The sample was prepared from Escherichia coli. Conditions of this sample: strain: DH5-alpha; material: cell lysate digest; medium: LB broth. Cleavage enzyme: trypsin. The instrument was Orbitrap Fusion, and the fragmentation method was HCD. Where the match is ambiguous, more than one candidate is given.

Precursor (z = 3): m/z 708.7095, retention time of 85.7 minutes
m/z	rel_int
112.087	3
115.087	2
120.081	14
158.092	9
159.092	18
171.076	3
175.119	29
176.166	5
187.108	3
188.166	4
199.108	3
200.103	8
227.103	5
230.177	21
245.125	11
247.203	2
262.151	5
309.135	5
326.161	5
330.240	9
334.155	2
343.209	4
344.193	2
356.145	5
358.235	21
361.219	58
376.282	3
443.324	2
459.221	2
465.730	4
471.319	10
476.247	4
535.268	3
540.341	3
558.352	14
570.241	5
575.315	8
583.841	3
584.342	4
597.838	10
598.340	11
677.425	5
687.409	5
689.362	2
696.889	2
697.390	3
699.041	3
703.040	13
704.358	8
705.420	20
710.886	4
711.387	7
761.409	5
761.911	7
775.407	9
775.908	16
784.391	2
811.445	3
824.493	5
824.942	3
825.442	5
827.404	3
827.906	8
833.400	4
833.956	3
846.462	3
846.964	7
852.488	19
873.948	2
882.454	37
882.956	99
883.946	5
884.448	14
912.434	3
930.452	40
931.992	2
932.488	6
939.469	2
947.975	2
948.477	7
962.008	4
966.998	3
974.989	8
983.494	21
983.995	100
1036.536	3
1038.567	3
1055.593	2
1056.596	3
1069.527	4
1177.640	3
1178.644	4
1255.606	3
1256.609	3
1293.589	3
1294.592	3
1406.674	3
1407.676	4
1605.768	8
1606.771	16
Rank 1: (tmt)-QLSFFWRPEEVDVSR (0.99)
Mods: a TMT 6/10/11-plex tag on the N-terminus; Calculated mass: 2123.1003 Da; Precursor mass error: +3.0 ppm; Intensity explained: 55%; Bonds covered: 14 of 14; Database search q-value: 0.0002; Protein: Ribonucleoside-diphosphate reductase 1 subunit beta (nrdB, P69925); Organism: Escherichia coli
What each peak is: 175.119 is y1; 262.151 is y2; 361.219 is y3; 476.247 is y4; 575.315 is y5; 704.358 is y6; 833.400 is y7; 930.452 is y8; 465.730 is y8(2+); 827.404 is y13(2+); 883.946 is y14(2+); 358.235 is b1; 471.319 is b2; 558.352 is b3; 705.420 is b4; 852.488 is b5; 1038.567 is b6; 597.838 is b7(2+); 710.886 is b9(2+); 775.407 is b10(2+); 824.942 is b11(2+); 882.454 is b12(2+); 931.992 is b13(2+); 158.092 is y1-NH3; 245.125 is y2-NH3; 343.209 is y3-H2O; 344.193 is y3-NH3; 459.221 is y4-NH3; 912.434 is y8-H2O; 1069.527 is y9-NH3; 535.268 is y9-NH3(2+); 1255.606 is y10-NH3; 540.341 is b3-H2O; 687.409 is b4-H2O; 1177.640 is b7-NH3; 873.948 is b12-NH3(2+); 966.998 is b14-NH3(2+); 330.240 is a1; 443.324 is a2; 677.425 is a4; 824.493 is a5; 703.040 is prec-NH3(3+); 187.108 is int VS; 199.108 is int PE-CO; 227.103 is int PE; 334.155 is int FW; 356.145 is int PEE; 570.241 is int PEEVD; 112.087 is immonium R-NH3; 120.081 is immonium F; 159.092 is immonium W; 598.340 is b7(2+) 13C; 711.387 is b9(2+) 13C; 775.908 is b10(2+) 13C; 825.442 is b11(2+) 13C; 1178.644 is b7-NH3 13C; 1256.609 is y10-NH3 13C